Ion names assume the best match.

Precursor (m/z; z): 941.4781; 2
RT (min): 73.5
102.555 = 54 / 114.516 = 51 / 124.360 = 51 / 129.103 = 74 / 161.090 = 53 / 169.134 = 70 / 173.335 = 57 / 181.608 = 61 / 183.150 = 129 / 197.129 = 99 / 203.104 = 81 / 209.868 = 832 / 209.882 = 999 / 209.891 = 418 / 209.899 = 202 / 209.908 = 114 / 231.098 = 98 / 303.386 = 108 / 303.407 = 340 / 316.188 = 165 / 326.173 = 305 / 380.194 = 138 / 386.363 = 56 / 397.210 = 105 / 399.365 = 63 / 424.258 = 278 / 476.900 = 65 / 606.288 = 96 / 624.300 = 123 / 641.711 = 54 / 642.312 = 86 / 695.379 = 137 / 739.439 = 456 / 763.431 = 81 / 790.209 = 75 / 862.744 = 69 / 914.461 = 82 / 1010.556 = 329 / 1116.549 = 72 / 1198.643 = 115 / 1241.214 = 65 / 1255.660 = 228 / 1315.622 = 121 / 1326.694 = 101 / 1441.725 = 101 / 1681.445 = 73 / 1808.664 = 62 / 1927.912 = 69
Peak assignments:
316.188 y3 +PVT
739.439 y7
1010.556 y10 +PSS
1198.643 y12 +ST
1255.660 y13 +G
1326.694 y14 +A
1441.725 y15 +D
231.098 b2 +TE
203.104 a2
326.173 internal PLD
397.210 internal PLDA
424.258 internal PPTK
Best match: TEPLDAGSTPSSPPTKPVT
Probability: 90%
Also possible: n/a
Matched intensity: 31%
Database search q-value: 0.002
Protein's organism: Drosophila melanogaster
Measured neutral mass: 1880.942 Da
Order not shown by the fragments: T1-E2, P3-L4, S8-T9, P10-S12, P13-K16, P17-T19

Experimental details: Material from Drosophila melanogaster was analysed. The peptides result from digestion with trypsin. These are HCD spectra.